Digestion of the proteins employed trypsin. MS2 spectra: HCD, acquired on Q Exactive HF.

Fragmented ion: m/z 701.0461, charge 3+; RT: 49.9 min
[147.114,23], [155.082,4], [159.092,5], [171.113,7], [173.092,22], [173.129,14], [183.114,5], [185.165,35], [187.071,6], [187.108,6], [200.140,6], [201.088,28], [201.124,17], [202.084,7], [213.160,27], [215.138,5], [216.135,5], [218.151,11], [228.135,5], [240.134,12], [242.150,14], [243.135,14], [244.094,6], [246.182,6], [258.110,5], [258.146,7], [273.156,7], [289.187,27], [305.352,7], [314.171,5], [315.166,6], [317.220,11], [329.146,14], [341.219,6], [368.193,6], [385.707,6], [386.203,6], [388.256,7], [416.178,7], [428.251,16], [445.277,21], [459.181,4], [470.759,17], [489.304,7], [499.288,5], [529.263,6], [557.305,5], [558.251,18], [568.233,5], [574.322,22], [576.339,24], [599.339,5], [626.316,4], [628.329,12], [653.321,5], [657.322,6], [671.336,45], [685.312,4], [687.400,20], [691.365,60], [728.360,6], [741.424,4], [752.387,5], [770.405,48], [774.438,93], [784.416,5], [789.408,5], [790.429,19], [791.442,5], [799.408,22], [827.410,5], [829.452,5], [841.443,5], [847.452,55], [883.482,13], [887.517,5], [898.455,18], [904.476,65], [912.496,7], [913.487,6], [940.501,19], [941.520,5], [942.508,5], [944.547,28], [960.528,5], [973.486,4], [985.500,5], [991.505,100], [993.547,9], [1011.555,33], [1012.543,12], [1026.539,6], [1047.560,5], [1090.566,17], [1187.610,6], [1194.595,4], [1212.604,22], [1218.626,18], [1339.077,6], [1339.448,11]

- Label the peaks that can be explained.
  991.505 y11, 904.476 y10, 691.365 y7, 847.452 y9, 770.405 b8, 671.336 b7, 185.165 a2, 1011.555 b11, 289.187 y3, 213.160 b2, 576.339 y6, 147.114 y1, 940.501 b10, 790.429 y8, 1218.626 y14, 201.124 y2-NH3, 1090.566 y12, 329.146 int(GGVD), 242.150 int(IGA), 883.482 b9, 240.134 int(AVS-H2O), 218.151 y2, 993.547 b11-H2O, 171.113 int(IG), 258.146 int(AVS), 388.256 y4, 489.304 y5, 202.084 int(SGG), 200.140 y2-H2O, 341.219 int(QVI), 386.203 int(SAQV), 187.108 int(VS), 315.166 int(GAVS), 653.321 b7-H2O, 752.387 b8-H2O, 829.452 y9-H2O, 985.500 y22-H2O^2, 228.135 int(QV), 973.486 y11-H2O

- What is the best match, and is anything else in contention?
  LVGDSAQVIGAVSGGVDSTVAAK
Est. probability: 0.99
Alternatives: none in contention

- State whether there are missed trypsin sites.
  No site was missed.

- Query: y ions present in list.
  y1, y2, y3, y4, y5, y6, y7, y8, y9, y10, y11, y12 and y14.